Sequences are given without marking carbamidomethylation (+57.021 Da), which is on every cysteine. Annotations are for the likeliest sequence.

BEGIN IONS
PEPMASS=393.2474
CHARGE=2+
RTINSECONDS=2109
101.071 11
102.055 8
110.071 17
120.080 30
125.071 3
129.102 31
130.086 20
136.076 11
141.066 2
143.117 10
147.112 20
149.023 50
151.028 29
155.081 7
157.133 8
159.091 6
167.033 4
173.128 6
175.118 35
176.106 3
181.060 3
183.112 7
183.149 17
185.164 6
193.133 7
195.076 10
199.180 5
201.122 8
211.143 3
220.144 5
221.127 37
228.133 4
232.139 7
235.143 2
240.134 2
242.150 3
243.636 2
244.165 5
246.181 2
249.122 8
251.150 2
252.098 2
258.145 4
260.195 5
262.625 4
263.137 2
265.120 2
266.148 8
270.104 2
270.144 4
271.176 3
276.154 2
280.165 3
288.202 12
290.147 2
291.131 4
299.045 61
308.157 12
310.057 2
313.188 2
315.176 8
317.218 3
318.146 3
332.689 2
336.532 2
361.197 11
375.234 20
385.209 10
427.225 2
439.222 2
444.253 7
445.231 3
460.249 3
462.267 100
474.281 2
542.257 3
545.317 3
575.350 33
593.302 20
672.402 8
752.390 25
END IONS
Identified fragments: 175.118 [y1 +R]; 288.202 [y2 +I]; 375.234 [y3 +S]; 462.267 [y4 +S]; 575.350 [y5 +I]; 672.402 [y6 +P]; 211.143 [b2 +LP]; 271.176 [y2-NH3]; 444.253 [y4-H2O]; 193.133 [b2-H2O]; 183.149 [a2]; 385.209 [internal PISS]
Sequences that fit:
1. LPISSIR, probability 99%
Modified residues: none
Neutral mass: 784.480 Da
Order taken from the database: none

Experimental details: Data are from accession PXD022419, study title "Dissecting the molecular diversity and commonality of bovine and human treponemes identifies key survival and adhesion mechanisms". Experimental condition: material: cell pellet. The digestion used trypsin. Instrument | Q Exactive.